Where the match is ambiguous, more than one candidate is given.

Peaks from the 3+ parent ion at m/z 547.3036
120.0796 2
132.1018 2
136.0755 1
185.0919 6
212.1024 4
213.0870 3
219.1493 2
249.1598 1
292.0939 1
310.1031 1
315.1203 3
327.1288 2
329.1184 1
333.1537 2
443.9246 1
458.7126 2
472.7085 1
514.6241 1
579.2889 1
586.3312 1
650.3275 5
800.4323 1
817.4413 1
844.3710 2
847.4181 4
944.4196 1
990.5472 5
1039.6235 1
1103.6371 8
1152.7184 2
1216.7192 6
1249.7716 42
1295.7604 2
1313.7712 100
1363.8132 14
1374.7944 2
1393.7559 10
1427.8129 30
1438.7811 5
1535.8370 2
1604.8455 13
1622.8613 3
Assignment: DPNPLIRALAVRTM(ox)G 0.99
Mods: oxidation on M14
Precursor error: +0.9 ppm
Share of listed intensity explained: 78%
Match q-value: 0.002
Order taken from the database: D1-P2, R7-L9, V11-G15
Marked peaks:
  1313.7712 y12
  1249.7716 y12-CH4SO
  1427.8129 y13
  1363.8132 y13-CH4SO
  1103.6371 y10
  1216.7192 y11
  185.0919 a2
  650.3275 y6
  990.5472 y9
  212.1024 internal PN
  213.0870 b2
  1295.7604 y12-H2O
  327.1288 b3
  1152.7184 y11-CH4SO
  579.2889 y5
  310.1031 b3-NH3
  586.3312 y6-CH4SO

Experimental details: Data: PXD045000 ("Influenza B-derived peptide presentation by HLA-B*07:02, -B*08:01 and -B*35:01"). Source species: Homo sapiens. Experimental condition: strain: C1R.B*07:02; material: B-lymphoblastoid cells; genotype: transfected with HLA-B*07:02; treatment: uninfected; extract: HLA class I peptides immunopurified with W6/32 antibody; fraction: pool 2. These peptides were analyzed without prior protease digestion. For these measurements the instrument was Q Exactive.